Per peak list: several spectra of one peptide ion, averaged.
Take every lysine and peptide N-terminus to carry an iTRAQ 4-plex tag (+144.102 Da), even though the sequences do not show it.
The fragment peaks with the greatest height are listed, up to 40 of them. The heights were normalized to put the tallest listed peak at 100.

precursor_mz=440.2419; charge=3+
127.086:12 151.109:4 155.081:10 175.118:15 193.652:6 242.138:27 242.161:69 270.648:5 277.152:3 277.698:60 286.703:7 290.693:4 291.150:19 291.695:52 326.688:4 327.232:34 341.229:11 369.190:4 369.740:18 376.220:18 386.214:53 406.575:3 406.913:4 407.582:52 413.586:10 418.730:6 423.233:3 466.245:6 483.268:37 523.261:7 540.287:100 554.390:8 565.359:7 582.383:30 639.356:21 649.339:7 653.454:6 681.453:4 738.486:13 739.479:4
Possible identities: {"RLS[+79.9663]VVGPPNR": 0.99}
Modifications: phosphorylation on S3; Molecular formula: C51[13C]3H96N18[15N]O17P; Species: Mus musculus; Order not shown by the fragments: L2-S3, P8-N9
Peak assignments: 175.118 is y1, 386.214 is y3, 483.268 is y4, 242.138 is y4^2+, 540.287 is y5, 270.648 is y5^2+, 639.356 is y6, 151.109 is b1^2+, 291.150 is b3^2+, 418.730 is b6^2+, 369.190 is y3-NH3, 466.245 is y4-NH3, 523.261 is y5-NH3, 242.161 is b3-H3PO4^2+, 582.383 is b4-H3PO4, 291.695 is b4-H3PO4^2+, 681.453 is b5-H3PO4, 341.229 is b5-H3PO4^2+, 369.740 is b6-H3PO4^2+, 407.582 is precursor-H3PO4^3+, 127.086 is internal GP-CO, 155.081 is internal GP

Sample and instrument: Sample organism: Mus musculus. How were the ions fragmented? By HCD.